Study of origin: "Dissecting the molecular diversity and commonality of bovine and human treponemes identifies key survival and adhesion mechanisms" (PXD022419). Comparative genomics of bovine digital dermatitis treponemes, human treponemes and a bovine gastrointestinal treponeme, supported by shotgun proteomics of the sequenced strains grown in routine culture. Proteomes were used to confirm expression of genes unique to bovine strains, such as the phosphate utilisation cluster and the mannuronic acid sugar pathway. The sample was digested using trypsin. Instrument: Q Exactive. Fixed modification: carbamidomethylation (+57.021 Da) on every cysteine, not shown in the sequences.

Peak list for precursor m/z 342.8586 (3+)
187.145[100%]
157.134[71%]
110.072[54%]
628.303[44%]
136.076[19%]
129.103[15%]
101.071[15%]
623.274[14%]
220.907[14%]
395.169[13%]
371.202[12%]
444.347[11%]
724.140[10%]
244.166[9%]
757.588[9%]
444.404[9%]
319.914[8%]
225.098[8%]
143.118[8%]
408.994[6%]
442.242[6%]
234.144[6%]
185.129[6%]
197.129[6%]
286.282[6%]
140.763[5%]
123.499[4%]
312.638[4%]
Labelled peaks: 234.144 (y2); 371.202 (y3); 442.242 (y4); 628.303 (y6); 185.129 (b2); 129.103 (y1-H2O); 157.134 (a2); 225.098 (int(HS)); 395.169 (int(GEAH)); 110.072 (imm(H))
Leading candidate: AITLGEAHSK - 99%
Mass error: +3.3 ppm | Residues the ladder does not order: A1-I2, T3-L4, G5-E6, S9-K10